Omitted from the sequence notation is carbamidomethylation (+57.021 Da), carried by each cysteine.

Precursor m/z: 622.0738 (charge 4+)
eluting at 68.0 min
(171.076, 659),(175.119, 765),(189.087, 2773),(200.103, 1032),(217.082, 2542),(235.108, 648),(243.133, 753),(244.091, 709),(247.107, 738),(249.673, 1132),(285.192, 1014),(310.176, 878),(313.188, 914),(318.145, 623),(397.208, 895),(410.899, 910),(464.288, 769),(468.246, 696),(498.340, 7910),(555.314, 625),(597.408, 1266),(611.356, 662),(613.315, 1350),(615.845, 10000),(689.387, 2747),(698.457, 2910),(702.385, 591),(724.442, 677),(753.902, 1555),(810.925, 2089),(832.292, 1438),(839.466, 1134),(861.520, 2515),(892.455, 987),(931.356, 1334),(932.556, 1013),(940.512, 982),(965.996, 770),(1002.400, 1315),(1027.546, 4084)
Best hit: AAGLLEFYNEFPERPAVIASYK (99%)
Calculated monoisotopic mass: 2484.2689 Da
Precursor mass error: -1.1 ppm
Share of listed intensity explained: 39%
Cleavages seen: 11 of 21
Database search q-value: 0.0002
Protein: Deltamethrin resistance protein prag01 domain-containing protein (PSYICH_LOCUS4115, A0A9P0CMH2)
Organism: Psylliodes chrysocephalus
Measured neutral mass: 2484.266 Da
Assignments: 615.845: y11 2+; 689.387: y12 2+; 810.925: y14 2+; 753.902: y13 2+; 200.103: b3; 285.192: a4; 892.455: y15 2+; 313.188: b4; 410.899: y11 3+; 397.208: y3; 310.176: y2; 965.996: y16 2+; 468.246: y4; 555.314: b6; 702.385: b7

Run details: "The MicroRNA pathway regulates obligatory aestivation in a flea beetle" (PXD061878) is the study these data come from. Sample source (organism): Psylliodes chrysocephalus. The sample: material: whole body, adult females (pool of 4). The proteins underwent trypsin digestion. Peptides were fragmented with HCD and the spectra were recorded on Q Exactive.